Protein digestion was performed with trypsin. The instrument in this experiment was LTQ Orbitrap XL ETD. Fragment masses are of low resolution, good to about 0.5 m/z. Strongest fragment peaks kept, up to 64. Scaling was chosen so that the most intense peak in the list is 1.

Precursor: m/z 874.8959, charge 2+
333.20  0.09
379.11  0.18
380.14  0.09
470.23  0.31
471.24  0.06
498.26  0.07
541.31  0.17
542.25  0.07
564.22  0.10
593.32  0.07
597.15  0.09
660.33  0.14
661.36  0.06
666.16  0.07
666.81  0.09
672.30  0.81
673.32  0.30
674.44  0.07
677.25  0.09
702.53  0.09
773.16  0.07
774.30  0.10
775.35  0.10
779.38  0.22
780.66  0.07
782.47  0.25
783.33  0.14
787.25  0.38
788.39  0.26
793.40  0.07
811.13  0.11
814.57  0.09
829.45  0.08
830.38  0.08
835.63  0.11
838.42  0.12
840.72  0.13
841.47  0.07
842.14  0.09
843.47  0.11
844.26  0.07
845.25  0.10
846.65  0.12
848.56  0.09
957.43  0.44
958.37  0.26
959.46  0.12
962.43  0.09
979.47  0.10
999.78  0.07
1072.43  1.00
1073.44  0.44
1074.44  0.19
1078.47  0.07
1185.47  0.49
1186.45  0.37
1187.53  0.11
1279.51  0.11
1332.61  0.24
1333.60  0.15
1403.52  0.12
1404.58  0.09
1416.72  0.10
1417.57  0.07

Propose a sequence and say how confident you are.
GQC(cam)AFIDVADMAHASR 0.99

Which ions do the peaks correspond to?
333.20 y3, 470.23 y4, 471.24 y4 M+1, 541.31 y5, 542.25 y5 M+1, 564.22 b5, 593.32 y11++, 660.33 b6-NH3, 661.36 b6-NH3 M+1, 666.81 y12++, 672.30 y6, 673.32 y6 M+1, 677.25 b6, 702.53 y13++, 774.30 b7-H2O, 782.47 y14++, 787.25 y7, 841.47 y8-NH3, 846.65 y15++, 957.43 y9, 958.37 y9 M+1, 962.43 b9, 1072.43 y10, 1073.44 y10 M+1, 1185.47 y11, 1186.45 y11 M+1, 1279.51 b12, 1332.61 y12, 1333.60 y12 M+1, 1403.52 y13, 1404.58 y13 M+1, 1416.72 b13, 1417.57 b13 M+1

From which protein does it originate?
Splicing factor TSR1 (TCDM_01758, V5B896), residues 168 to 183.

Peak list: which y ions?
y3, y4, y5, y6, y7, y9, y10, y11, y12, y13, y14 and y15.

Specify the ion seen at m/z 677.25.
The identity of the m/z 677.25 peak is b6: the first 6 residues (GQCAFI), charge 1+.

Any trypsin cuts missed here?
No missed sites.